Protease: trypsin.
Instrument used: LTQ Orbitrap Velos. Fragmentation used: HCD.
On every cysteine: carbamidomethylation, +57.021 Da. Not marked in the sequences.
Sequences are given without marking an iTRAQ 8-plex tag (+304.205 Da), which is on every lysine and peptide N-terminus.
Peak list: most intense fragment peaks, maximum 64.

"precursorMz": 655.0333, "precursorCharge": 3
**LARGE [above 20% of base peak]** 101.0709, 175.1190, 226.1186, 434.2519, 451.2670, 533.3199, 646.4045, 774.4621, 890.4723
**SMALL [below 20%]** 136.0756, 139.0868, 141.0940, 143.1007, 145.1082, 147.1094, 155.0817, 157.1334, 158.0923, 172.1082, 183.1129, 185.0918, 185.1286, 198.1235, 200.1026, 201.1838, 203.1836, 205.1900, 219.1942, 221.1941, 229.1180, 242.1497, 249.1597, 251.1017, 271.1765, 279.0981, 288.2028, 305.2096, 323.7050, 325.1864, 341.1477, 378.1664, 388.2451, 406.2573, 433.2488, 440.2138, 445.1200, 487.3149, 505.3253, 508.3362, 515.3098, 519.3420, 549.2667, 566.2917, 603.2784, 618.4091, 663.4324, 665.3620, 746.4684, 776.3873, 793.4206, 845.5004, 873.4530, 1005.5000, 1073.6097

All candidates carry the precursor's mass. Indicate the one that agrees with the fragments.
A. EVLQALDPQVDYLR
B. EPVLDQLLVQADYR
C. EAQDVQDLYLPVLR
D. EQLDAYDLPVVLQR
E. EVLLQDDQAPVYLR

A = EVLQALDPQVDYLR. Matched b and y ions: 14 for A, 2 for B, 3 for C, 3 for D and 6 for E.

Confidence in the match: firm
Annotated peaks:
101.0709: Q immonium
136.0756: Y immonium
157.1334: int(AL-CO)
158.0923: y(1)-NH3
172.1082: int(QA-CO)
175.1190: y(1)
185.1286: int(AL)
198.1235: int(PQ-CO)
200.1026: int(QA)
226.1186: int(PQ)
229.1180: int(LD)
242.1497: int(LQ)
251.1017: int(DY-CO)
271.1765: y(2)-NH3
279.0981: int(DY)
288.2028: y(2)
305.2096: intact tag
325.1864: int(PQV)
341.1477: int(DPQ)
378.1664: int(VDY)
406.2573: a(1)
433.2488: y(3)-H2O
434.2519: b(1)
440.2138: int(DPQV)
451.2670: y(3)
505.3253: a(2)
515.3098: b(2)-H2O
533.3199: b(2)
549.2667: y(4)-NH3
566.2917: y(4)
603.2784: int(PQVDY)
618.4091: a(3)
646.4045: b(3)
665.3620: y(5)
746.4684: a(4)
774.4621: b(4)
776.3873: y(6)-NH3
793.4206: y(6)
845.5004: b(5)
873.4530: y(7)-NH3
890.4723: y(7)
1005.5000: y(8)
1073.6097: b(7)